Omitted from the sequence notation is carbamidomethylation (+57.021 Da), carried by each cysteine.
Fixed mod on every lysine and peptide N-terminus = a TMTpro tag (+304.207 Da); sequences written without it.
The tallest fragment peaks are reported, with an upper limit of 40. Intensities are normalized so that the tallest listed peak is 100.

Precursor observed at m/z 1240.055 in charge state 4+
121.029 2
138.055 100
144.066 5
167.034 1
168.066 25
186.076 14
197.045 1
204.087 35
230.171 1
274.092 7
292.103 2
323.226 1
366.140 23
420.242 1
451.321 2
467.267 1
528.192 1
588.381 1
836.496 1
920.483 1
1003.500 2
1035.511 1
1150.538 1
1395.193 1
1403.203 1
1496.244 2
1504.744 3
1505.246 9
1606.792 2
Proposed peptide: DQCIVDDITYNVNDTFHK plus an N-glycan near 2150 Da; its composition is open, taking the precursor as the M+2 isotope peak (90%)
Measured neutral mass: 4956.191 Da
What each peak is: 138.055 -> HexNAc fragment, 144.066 -> HexNAc fragment, 168.066 -> HexNAc-2H2O, 186.076 -> HexNAc-H2O, 204.087 -> HexNAc, 366.140 -> HexHexNAc, 420.242 -> b1+, 451.321 -> y1+, 528.192 -> Hex2HexNAc, 588.381 -> y2+, 836.496 -> y4+, 920.483 -> b5+, 1003.500 -> Y1+++, 1035.511 -> b6+, 1150.538 -> b7+, 1403.203 -> Y0++, 1504.744 -> Y1++, 1505.246 -> Y1++ 13C

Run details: Source species: Homo sapiens. Guanidine HCl extracts of valve leaflets; reduction, alkylation, trypsin/LysC digestion, C18 cleanup, TMTpro 16plex labelling, HILIC-Z glycopeptide enrichment into 16 fractions; nanoLC C18 on Orbitrap Ascend with HCD-alt-EThcD. Sample details: material: aortic valve leaflet; extract: guanidine HCl extract, glycopeptide enriched (HILIC-Z); multiplexed groups: control valve, noncalcified and calcified regions of diseased valve, pooled reference. Digestion was done with trypsin. Tandem mass spectra were obtained on Orbitrap Ascend by means of HCD fragmentation.